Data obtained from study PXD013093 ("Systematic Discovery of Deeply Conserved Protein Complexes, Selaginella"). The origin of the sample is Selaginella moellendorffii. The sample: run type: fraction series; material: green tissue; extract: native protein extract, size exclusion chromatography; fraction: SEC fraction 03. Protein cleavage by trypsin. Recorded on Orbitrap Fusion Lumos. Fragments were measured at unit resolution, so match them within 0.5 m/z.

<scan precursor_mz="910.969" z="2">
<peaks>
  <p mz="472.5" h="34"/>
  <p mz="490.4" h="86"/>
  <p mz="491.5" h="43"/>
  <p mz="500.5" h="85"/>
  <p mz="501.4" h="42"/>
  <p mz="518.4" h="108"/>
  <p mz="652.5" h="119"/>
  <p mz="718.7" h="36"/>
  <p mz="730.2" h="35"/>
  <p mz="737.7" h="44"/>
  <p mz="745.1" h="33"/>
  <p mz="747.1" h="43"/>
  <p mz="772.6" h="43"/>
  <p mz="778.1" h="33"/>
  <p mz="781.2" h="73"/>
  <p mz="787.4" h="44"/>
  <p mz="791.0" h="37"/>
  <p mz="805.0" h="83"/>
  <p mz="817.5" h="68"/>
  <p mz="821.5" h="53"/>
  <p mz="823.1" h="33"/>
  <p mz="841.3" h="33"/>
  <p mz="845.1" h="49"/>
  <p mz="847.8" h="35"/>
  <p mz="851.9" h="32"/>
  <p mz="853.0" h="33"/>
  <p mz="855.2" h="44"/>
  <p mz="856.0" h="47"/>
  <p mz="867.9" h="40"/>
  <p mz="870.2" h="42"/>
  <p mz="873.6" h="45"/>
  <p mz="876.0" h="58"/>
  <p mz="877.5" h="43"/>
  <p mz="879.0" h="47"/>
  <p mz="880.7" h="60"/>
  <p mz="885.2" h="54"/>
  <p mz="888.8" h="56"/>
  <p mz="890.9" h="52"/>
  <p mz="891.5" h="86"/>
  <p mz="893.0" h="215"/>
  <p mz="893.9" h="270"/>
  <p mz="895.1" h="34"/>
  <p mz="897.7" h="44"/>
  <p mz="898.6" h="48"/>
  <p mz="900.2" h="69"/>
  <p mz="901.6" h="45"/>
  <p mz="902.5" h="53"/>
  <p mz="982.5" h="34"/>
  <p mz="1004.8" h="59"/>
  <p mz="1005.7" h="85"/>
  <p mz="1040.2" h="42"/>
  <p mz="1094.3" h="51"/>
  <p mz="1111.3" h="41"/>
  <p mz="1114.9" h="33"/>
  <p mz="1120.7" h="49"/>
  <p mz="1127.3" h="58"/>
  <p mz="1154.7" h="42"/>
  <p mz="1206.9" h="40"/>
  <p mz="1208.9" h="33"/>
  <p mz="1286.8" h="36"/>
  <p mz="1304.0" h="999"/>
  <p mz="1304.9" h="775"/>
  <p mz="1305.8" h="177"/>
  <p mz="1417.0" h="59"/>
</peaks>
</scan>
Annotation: a5 at 490.4 | b5-H2O at 500.5 | b5 at 518.4 | y13++ at 652.5 | b8 at 817.5 | y10 at 1004.8 | y12 at 1206.9 | y13-NH3 at 1286.8 | y13 at 1304.0 | y13 isotope at 1304.9 | y14 at 1417.0
Peptide matches:
1. LFGSLPSDGTTAADLVEK [90%]
Theoretical neutral mass: 1819.9204 Da; Cleavages seen: 4 of 17; Organism: Selaginella moellendorffii